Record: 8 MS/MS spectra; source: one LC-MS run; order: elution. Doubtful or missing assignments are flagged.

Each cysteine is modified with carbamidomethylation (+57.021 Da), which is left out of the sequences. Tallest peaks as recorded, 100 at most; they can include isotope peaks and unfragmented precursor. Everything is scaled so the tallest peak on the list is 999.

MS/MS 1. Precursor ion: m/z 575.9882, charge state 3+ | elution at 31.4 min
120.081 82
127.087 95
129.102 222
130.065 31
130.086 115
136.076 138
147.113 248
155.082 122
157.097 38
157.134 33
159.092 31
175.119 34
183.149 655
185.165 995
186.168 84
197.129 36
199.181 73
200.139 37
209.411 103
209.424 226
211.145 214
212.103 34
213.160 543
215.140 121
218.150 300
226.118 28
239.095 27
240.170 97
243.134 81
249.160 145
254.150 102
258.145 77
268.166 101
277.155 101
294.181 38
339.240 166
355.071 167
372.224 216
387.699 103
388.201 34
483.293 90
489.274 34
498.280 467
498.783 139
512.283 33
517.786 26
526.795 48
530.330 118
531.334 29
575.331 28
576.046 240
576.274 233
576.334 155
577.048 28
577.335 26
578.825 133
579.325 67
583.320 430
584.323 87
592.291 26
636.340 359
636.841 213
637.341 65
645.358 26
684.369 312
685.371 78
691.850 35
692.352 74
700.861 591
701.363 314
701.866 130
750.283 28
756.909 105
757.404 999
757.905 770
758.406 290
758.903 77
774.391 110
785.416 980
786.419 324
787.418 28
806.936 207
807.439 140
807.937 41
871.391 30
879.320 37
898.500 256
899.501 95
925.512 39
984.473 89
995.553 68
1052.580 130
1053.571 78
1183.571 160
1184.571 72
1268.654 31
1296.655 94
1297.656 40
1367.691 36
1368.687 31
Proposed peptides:
#1 IVIEN[Deamidated]QQVRN[Deamidated]GAAIAK, 99%
Mods: deamidation on N5 and deamidation on N10
Monoisotopic mass: 1724.9421 Da
Protein's organism: Synechocystis sp.
Residues whose order the peaks leave open: Q6-R9, G11-I14
Ions assigned: y14²⁺ (757.40), a2 (185.17), y14²⁺ 13C (757.91), y13²⁺ (700.86), b2 (213.16), y12²⁺ (636.34), y13²⁺ 13C (701.36), y2 (218.15), y14²⁺ 13C2 (758.41), y1 (147.11), y1-H2O (129.10), y12²⁺ 13C (636.84), y15²⁺ (806.94), y15²⁺ 13C (807.44), y11²⁺ (578.83), y13²⁺ 13C2 (701.87), y6 (530.33), y1-NH3 (130.09), a2 13C (186.17), y14²⁺ 13C3 (758.90), y13-NH3²⁺ (692.35), y11²⁺ 13C (579.33), y12²⁺ 13C2 (637.34), y15²⁺ 13C2 (807.94), y2-H2O (200.14), y13-H2O²⁺ (691.85), y6 13C (531.33), y7 (645.36)

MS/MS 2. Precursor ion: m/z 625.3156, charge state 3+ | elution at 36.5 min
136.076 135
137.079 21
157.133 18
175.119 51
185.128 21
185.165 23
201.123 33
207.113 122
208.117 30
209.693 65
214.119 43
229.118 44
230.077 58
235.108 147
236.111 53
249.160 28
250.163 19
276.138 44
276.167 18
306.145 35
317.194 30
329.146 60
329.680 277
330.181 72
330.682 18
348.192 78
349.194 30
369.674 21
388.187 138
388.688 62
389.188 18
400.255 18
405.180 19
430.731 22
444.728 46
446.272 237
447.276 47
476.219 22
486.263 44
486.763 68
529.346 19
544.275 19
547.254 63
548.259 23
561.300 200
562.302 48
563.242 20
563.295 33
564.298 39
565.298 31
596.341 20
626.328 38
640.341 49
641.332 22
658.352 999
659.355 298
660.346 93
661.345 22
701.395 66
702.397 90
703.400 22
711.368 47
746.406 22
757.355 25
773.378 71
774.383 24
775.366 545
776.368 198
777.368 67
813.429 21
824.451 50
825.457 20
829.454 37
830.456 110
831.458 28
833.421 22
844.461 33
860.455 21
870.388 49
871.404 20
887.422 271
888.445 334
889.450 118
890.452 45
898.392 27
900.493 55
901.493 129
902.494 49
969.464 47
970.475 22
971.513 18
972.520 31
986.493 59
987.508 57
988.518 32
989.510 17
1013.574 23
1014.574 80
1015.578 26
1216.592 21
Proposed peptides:
#1 M[Oxidation]KEAALDIVNDPN[Deamidated]GITR, 99%
Mods: oxidation on M1 and deamidation on N13
Monoisotopic mass: 1872.9251 Da
Protein's organism: Synechocystis sp.
Residues whose order the peaks leave open: M1-K2, L6-D7, G14-I15
Ions assigned: y6 (658.35), b7 (775.37), b8 (888.45), y6 13C (659.36), y6²⁺ (329.68), y8 (887.42), y4 (446.27), y5 (561.30), b7 13C (776.37), b7²⁺ (388.19), b8 13C (889.45), y6²⁺ 13C (330.18), y7 (773.38), b7 13C2 (777.37), b5 (547.25), b7²⁺ 13C (388.69), int VND (329.15), y9 (986.49), int ND (230.08), y1 (175.12), b8-CH4SO (824.45), y6-H2O (640.34), y8-NH3 (870.39), y5 13C (562.30), y4 13C (447.28), b7-CH4SO (711.37), y9-NH3 (969.46), b8²⁺ (444.73), b8 13C2 (890.45), b2 (276.14), int LD (229.12), int VN (214.12), int LD-CO (201.12), b7-H2O (757.36), y7 13C (774.38), b5 13C (548.26), y9-NH3 13C (970.48), b4 (476.22), a8 (860.46), int AL (185.13), b11 (1216.59), b8-CH4SO 13C (825.46), b6-CH4SO (596.34), b3 (405.18), y5-NH3 (544.28), int AL-CO (157.13), y2 (276.17), b7²⁺ 13C2 (389.19), y6²⁺ 13C2 (330.68)

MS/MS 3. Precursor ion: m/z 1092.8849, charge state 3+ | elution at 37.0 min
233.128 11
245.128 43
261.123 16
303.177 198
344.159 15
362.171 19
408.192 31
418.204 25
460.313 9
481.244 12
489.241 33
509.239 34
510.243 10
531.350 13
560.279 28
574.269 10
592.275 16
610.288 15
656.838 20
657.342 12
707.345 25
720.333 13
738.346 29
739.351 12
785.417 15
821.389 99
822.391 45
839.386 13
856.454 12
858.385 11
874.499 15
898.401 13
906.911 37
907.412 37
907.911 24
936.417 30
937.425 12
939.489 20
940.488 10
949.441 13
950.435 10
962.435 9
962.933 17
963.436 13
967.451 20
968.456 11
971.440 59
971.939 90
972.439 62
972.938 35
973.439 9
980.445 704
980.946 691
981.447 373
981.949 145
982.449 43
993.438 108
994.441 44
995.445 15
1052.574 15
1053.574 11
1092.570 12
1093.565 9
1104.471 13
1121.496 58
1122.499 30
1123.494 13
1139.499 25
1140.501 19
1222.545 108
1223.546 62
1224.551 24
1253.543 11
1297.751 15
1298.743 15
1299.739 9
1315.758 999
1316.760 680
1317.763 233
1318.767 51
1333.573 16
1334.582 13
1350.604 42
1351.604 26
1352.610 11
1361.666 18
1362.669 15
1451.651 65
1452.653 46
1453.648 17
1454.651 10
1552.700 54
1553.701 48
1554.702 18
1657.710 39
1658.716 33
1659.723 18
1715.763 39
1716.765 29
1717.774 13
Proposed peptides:
#1 SEVFSTAVDGQTSVEIHVIQGERAMARDNK as its M+2 isotope, 60%
#2 none of these, 40%
Ions assigned: b12 (1222.55), b10 (993.44), b8 (821.39), b12 13C (1223.55), b11 (1121.50), b8 13C (822.39), b10 13C (994.44), b9 (936.42), b11 13C (1122.50), b12 13C2 (1224.55), b10 13C2 (995.45), b11-NH3 (1104.47), b11 13C2 (1123.49), y8²⁺ (481.24), b9 13C (937.43), y10²⁺ (574.27)

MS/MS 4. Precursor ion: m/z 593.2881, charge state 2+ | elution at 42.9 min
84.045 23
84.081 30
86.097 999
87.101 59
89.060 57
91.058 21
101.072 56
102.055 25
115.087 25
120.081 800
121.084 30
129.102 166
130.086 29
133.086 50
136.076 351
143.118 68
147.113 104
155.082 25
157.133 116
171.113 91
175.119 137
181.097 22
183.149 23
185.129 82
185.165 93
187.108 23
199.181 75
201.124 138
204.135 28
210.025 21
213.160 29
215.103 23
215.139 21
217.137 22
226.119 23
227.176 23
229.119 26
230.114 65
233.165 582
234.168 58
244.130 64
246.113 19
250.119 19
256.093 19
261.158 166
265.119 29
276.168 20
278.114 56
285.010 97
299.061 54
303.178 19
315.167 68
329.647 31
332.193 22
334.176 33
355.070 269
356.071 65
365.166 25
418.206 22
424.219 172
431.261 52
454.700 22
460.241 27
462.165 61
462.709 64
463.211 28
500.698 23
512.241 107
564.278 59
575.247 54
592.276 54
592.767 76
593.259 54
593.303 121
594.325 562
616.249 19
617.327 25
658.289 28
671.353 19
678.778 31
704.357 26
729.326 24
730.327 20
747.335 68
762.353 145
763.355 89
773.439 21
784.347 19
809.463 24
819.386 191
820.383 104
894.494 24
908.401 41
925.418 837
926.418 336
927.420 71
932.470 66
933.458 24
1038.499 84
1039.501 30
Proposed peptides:
#1 FLYN[Ammonia-loss]NFQTR, 10%
#2 FLYNN[Ammonia-loss]FQTR, 10%
#3 none of these, 80%
Ions assigned, assuming the first: imm. L/I (86.10), y7 (925.42), imm. F (120.08), a2 (233.17), imm. Y (136.08), y7 13C (926.42), b3 (424.22), b2 (261.16), y6 (762.35), y1 (175.12), y6 13C (763.36), y8 (1038.50), y7 13C2 (927.42), int QT (230.11), imm. L/I 13C (87.10), a2 13C (234.17), imm. Q (101.07), y8 13C (1039.50), imm. F 13C (121.08), imm. Q-NH3 (84.05), y7-NH3²⁺ (454.70), y2 (276.17)

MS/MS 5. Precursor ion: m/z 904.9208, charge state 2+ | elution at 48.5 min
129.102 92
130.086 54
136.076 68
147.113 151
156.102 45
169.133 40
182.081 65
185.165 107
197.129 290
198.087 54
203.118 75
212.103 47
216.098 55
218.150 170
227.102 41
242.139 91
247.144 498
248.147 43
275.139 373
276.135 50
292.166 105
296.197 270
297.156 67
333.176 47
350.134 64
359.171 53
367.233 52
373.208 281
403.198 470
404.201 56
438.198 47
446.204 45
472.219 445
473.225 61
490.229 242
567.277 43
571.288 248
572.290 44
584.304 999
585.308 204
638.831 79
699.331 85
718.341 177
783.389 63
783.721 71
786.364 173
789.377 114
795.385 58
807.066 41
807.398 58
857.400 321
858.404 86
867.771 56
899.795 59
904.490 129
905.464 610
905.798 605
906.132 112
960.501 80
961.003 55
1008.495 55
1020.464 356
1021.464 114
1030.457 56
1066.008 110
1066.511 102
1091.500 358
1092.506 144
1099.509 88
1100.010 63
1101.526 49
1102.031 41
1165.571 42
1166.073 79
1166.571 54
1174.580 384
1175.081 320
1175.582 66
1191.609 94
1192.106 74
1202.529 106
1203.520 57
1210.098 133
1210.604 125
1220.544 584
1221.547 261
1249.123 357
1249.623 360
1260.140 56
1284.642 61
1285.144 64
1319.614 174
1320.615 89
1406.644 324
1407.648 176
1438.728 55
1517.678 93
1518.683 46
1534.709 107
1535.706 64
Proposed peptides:
#1 [Delta:H(2)C(2)]-TFQSVEAYASDPNPEK, 85%
#2 none of these, 15%
Mods: an acetaldehyde adduct on the N-terminus
Monoisotopic mass: 1807.8265 Da
Protein's organism: Synechocystis sp.
Residues whose order the peaks leave open: T1-F2, P12-N13, P14-E15
Ions assigned: y5 (584.30), y11 (1220.54), a2 (247.14), b3 (403.20), b4-H2O (472.22), b2 (275.14), y10 (1091.50), y9 (1020.46), y13 (1406.64), y8 (857.40), y3 (373.21), y11 13C (1221.55), b5-H2O (571.29), b4 (490.23), y5 13C (585.31), b6 (718.34), y13 13C (1407.65), y12 (1319.61), y7 (786.36), y1 (147.11), y10 13C (1092.51), b7 (789.38), y9 13C (1021.46), y14 (1534.71), y11-H2O (1202.53), y14-NH3 (1517.68), y1-H2O (129.10), y12 13C (1320.62), y8 13C (858.40), y6 (699.33), imm. Y (136.08), y14 13C (1535.71), b4-H2O 13C (473.23), b3 13C (404.20), int QS (216.10), int QS-H2O (198.09), y1-NH3 (130.09), int FQ (276.14), int PN (212.10), int PNPE (438.20), y14-NH3 13C (1518.68), b5-H2O 13C (572.29), a2 13C (248.15), y5-NH3 (567.28), int PE (227.10)

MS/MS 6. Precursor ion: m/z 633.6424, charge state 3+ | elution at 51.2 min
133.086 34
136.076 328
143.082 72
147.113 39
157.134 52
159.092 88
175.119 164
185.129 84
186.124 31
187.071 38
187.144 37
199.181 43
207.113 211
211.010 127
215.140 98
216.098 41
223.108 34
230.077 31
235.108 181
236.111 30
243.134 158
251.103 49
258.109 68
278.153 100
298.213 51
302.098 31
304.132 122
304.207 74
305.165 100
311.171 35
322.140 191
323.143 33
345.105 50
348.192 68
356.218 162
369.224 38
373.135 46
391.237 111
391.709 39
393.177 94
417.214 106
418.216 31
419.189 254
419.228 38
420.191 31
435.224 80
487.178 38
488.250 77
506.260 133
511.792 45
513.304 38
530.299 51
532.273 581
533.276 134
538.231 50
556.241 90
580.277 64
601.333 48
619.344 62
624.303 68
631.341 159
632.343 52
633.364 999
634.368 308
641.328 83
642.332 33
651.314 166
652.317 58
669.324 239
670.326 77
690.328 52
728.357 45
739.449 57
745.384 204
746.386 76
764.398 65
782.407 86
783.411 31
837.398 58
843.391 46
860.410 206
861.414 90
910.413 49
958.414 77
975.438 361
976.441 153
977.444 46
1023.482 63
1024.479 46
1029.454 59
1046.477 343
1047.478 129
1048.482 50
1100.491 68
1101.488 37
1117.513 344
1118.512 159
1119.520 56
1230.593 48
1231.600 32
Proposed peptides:
#1 YASYALIAADN[Deamidated]NVLDER, 98%
Mods: deamidation on N11
Monoisotopic mass: 1897.9058 Da
Protein's organism: Synechocystis sp.
Residues whose order the peaks leave open: Y1-A2, Y4-A5, D15-E16
Ions assigned: y4 (532.27), y8 (975.44), y10 (1117.51), y9 (1046.48), imm. Y (136.08), y3 (419.19), b6 (669.32), a2 (207.11), y7 (860.41), y6 (745.38), b3 (322.14), b2 (235.11), b6-H2O (651.31), y1 (175.12), y10 13C (1118.51), y5 (631.34), y8 13C (976.44), y4 13C (533.28), y9 13C (1047.48), b3-H2O (304.13), int ASYA (393.18), b5 (556.24), y7 13C (861.41), b7 (782.41), int AL (185.13), a6 (641.33), int SYAL (435.22), b6 13C (670.33), y8-NH3 (958.41), y6 13C (746.39), int AA (143.08), y10-NH3 (1100.49), int AAD (258.11), int YAL (348.19), b7-H2O (764.40), y9-NH3 (1029.45), b6-H2O 13C (652.32), y10 13C2 (1119.52), int AL-CO (157.13), y5 13C (632.34), int ALI (298.21), int DN[Deamidated]N (345.11), y9 13C2 (1048.48), b5-H2O (538.23), int SY (251.10), y11 (1230.59), y7-NH3 (843.39), int AADN[Deamidated] (373.14), y8 13C2 (977.44), y6-NH3 (728.36), int AD (187.07), y10-NH3 13C (1101.49), int SY-CO (223.11), b3 13C (323.14), a6 13C (642.33), y11 13C (1231.60), int N[Deamidated]N (230.08), b7 13C (783.41), int ADN[Deamidated] (302.10), y3 13C (420.19), b2 13C (236.11)

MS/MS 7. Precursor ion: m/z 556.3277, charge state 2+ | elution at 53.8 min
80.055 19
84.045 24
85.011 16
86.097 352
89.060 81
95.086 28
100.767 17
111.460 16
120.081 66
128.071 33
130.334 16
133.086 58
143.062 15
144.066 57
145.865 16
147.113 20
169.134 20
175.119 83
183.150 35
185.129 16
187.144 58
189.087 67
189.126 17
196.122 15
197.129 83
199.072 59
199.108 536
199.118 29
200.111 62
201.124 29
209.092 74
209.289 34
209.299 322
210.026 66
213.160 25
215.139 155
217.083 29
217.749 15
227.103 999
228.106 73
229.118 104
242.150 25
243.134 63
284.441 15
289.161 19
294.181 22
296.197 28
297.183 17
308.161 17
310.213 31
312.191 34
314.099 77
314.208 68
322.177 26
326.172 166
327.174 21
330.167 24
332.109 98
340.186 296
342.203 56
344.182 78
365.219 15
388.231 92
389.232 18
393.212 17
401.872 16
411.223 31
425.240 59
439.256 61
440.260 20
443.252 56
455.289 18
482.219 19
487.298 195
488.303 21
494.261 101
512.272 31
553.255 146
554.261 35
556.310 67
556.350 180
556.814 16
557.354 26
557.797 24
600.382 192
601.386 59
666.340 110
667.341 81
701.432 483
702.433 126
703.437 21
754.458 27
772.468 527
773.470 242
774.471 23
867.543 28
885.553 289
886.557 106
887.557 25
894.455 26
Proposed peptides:
#1 [Delta:H(2)C(2)]-EALATLVVNR, 70%
#2 none of these, 30%
Ions assigned: b2 (227.10), a2 (199.11), y7 (772.47), y6 (701.43), imm. L/I (86.10), b3 (340.19), y8 (885.55), y7 13C (773.47), y4 (487.30), y5 (600.38), int TL (215.14), y6 13C (702.43), y8 13C (886.56), b5-H2O (494.26), y3 (388.23), y1 (175.12), int TL-H2O (197.13), b2-H2O (209.09), b2 13C (228.11), int TLV (314.21), a2 13C (200.11), y5 13C (601.39), int TL-CO (187.14), a3 (312.19), a1 (128.07), b5 (512.27), b4 (411.22), int TLV-H2O (296.20), y8-H2O (867.54), y7-H2O (754.46), b3-H2O (322.18), int LV (213.16), y8 13C2 (887.56), imm. E-H2O (84.05), y7 13C2 (774.47), y4 13C (488.30), y6 13C2 (703.44), y2 (289.16), y3 13C (389.23), b4-H2O (393.21), int AL (185.13)

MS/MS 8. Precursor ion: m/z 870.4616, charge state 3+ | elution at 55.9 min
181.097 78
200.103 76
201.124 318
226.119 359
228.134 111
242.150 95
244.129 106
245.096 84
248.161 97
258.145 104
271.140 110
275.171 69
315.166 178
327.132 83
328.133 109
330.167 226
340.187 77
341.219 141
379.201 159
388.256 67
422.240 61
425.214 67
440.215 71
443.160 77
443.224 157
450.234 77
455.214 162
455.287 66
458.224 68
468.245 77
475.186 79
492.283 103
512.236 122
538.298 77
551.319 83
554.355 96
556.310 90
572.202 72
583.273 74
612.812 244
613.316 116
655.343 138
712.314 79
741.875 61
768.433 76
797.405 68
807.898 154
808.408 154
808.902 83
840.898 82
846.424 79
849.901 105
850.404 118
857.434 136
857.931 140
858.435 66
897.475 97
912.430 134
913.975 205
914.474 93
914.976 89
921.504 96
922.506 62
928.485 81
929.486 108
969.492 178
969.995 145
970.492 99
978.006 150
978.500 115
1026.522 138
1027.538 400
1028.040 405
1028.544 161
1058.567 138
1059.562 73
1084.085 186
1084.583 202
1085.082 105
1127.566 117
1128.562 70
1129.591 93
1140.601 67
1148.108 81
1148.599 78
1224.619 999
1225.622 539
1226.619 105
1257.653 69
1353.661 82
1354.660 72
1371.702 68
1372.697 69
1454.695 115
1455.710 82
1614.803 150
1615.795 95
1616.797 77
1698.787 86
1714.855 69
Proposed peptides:
#1 ATAAQIVQLVN[Deamidated]QNQAHLQEYLQK, 80%
#2 ATAAQIVQLVNQN[Deamidated]QAHLQEYLQK, 15%
#3 ATAAQIVQLVNQ[Deamidated]NQAHLQEYLQK, 5%
Protein's organism: Synechocystis sp.
Ions assigned, assuming the first: y17²⁺ 13C (1028.04), y17²⁺ (1027.54), b3-H2O (226.12), y15²⁺ (913.98), y18²⁺ 13C (1084.58), y18²⁺ (1084.09), y16-NH3²⁺ (969.49), b4 (315.17), y17²⁺ 13C2 (1028.54), b5 (443.22), y13²⁺ (807.90), y13 (1614.80), y16²⁺ (978.01), y16-NH3²⁺ 13C (970.00), int QIV (341.22), y14²⁺ 13C (857.93), y8 (1058.57), y14²⁺ (857.43), y16²⁺ 13C (978.50), int AAQ (271.14), b3 (244.13), y18²⁺ 13C2 (1085.08), y2-NH3 (258.15), y16-NH3²⁺ 13C2 (970.49), y7 (921.50), y13 13C (1615.80), y9 (1129.59), y15²⁺ 13C (914.47), b6 (556.31), y15²⁺ 13C2 (914.98), y4 (551.32), y19²⁺ (1148.11), y13 13C2 (1616.80), b6-H2O (538.30), y8 13C (1059.56), y11 13C (1372.70), y2 (275.17), y10 (1257.65), y11 (1371.70), b5-H2O (425.21), y3 (388.26), y14²⁺ 13C2 (858.44), y7 13C (922.51), y12-NH3²⁺ (741.88)

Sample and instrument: The material is from Synechocystis sp. PCC 6803 substr. GT-I. Conditions of this sample: strain: PCC 6803 substrain GT-I; material: cells; medium: BG-11; setting: turbidostat photobioreactor, artificial day-night light regime, 7% CO2. Proteins were proteolysed with trypsin. Data were collected with HCD fragmentation on Q Exactive HF.